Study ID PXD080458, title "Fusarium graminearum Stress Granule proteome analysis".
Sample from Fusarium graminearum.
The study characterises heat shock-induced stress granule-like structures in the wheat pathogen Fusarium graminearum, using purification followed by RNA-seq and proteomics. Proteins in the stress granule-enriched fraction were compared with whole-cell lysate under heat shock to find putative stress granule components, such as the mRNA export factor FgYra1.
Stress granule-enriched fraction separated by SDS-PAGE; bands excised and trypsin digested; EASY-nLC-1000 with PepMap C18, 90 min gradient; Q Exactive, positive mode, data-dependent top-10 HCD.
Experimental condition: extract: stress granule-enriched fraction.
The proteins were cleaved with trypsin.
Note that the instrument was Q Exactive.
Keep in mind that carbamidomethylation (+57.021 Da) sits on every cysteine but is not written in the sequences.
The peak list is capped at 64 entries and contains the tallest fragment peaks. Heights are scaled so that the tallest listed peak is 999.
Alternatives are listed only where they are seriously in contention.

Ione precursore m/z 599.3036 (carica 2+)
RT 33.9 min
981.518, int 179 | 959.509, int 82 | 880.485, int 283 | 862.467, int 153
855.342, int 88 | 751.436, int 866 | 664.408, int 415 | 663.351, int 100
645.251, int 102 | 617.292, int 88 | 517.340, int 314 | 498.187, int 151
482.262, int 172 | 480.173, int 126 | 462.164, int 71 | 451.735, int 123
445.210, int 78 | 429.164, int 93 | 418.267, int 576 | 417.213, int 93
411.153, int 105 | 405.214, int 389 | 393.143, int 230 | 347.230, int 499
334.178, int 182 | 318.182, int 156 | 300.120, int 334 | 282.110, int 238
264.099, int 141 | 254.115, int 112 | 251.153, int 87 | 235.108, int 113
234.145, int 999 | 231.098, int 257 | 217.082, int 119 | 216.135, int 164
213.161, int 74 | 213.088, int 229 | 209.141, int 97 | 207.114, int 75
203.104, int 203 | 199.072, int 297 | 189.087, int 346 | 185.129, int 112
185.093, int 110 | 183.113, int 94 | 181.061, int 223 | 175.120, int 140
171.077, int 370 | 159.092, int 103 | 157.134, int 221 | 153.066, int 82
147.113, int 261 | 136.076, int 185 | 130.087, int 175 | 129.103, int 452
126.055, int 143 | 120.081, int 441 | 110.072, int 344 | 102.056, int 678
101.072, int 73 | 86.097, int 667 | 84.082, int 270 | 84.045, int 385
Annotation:
147.113  y1 +K
234.145  y2 +S
347.230  y3 +I
418.267  y4 +A
517.340  y5 +V
664.408  y6 +F
751.436  y7 +S
880.485  y8 +E
217.082  b2 +ES
129.103  y1-H2O
130.087  y1-NH3
216.135  y2-H2O
862.467  y8-H2O
482.262  y9-H2O(2+)
199.072  b2-H2O
300.120  b3-H2O
429.164  b4-H2O
102.056  a1
189.087  a2
157.134  internal-AI-CO
185.129  internal-AI
203.104  internal-TE-CO
207.114  internal-SF-CO
213.088  internal-TE-H2O
231.098  internal-TE
235.108  internal-SF
318.182  internal-FVA
334.178  internal-SFV
405.214  internal-SFVA
84.045  E-H2O immonium
84.082  K-NH3 immonium
86.097  L/I immonium
120.081  F immonium
Match: ESTESFVAISK
Assignment confidence: firm
Also possible: nothing close
Modified residues: none
Theoretical neutral mass: 1196.5925 Da
Bond coverage: 9 of 10
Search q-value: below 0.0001
From protein: glutamate-5-semialdehyde dehydrogenase (FUG_LOCUS35180, A0A2H3FJJ1)
Observed mass: 1196.593 Da